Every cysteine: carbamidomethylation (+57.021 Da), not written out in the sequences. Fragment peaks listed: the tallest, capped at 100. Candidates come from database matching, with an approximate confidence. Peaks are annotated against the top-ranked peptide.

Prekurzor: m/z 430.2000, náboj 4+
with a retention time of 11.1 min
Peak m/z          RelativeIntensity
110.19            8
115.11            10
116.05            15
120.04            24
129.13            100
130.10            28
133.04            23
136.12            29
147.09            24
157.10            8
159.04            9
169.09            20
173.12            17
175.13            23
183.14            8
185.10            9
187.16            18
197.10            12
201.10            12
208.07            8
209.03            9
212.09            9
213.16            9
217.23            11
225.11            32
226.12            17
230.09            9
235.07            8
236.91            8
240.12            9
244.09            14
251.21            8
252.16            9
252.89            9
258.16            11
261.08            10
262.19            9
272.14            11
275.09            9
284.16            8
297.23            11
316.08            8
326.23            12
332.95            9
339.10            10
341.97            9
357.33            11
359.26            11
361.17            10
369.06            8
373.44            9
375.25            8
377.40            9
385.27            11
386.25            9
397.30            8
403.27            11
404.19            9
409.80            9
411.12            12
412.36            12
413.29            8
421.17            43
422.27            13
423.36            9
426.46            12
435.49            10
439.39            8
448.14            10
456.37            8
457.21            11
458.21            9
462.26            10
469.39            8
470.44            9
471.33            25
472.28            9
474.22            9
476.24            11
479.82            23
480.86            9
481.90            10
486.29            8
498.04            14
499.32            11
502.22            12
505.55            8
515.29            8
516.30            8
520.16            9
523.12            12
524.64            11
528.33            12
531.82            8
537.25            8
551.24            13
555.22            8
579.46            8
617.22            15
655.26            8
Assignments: 129.13 = y1-H2O, 421.17 = y3, 225.11 = b2, 471.33 = b9++, 147.09 = y1, 120.04 = immonium F, 617.22 = y5, 422.27 = y3 isotope, 551.24 = b10++, 197.10 = a2, 261.08 = y2, 520.16 = y4, 110.19 = immonium H
Best candidate: SHTGDKPFACPVCNK [secure]
Formula: C72H112N22O23S2
Precursor mass error: -0.2 ppm
Share of listed intensity explained: 26%
Bond coverage: 7 of 14
Measured neutral mass: 1716.771 Da

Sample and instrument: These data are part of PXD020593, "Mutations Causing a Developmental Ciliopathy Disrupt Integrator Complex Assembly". The study's record names Drosophila melanogaster and Homo sapiens. Experimental condition: strain: S2. Digested with trypsin. Note that the instrument was Orbitrap Fusion. Low-resolution MS/MS; allow 0.5 m/z on fragment masses.